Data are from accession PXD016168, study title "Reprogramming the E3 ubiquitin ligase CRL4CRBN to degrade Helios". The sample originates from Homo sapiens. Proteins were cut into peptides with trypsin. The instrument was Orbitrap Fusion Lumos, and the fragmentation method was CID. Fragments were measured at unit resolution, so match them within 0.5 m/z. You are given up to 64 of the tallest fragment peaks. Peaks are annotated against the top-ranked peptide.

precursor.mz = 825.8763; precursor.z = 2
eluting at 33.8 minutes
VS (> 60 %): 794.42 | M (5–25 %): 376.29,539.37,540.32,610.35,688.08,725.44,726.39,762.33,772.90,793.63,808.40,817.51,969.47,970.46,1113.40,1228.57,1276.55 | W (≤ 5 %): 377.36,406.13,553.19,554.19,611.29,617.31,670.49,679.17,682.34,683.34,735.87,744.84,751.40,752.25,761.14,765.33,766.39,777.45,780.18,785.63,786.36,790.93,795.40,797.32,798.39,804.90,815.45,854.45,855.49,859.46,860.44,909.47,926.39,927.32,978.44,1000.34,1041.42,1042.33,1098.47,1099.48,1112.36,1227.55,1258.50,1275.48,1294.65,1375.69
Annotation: {"376.29": "y(1)", "377.36": "y(1) M+1", "539.37": "y(2)", "610.35": "y(3)", "682.34": "b(5)", "683.34": "b(5) M+1", "688.08": "y(9)(2+)", "725.44": "y(4)", "797.32": "b(6)", "854.45": "y(5)", "926.39": "b(7)", "969.47": "y(6)", "1041.42": "b(8)", "1098.47": "y(7)", "1112.36": "b(9)", "1258.50": "b(10)-NH3", "1275.48": "b(10)"}
Peptide call: YLM[Oxidation]EEDEDAYK[TMT6plex], probability 99%
Modified residues: oxidation on M3 and a TMT 6/10/11-plex tag on K11
Elemental formula: C69[13C]4H108N13[15N]O27S
Precursor error: +2.8 ppm
Explained intensity: 25%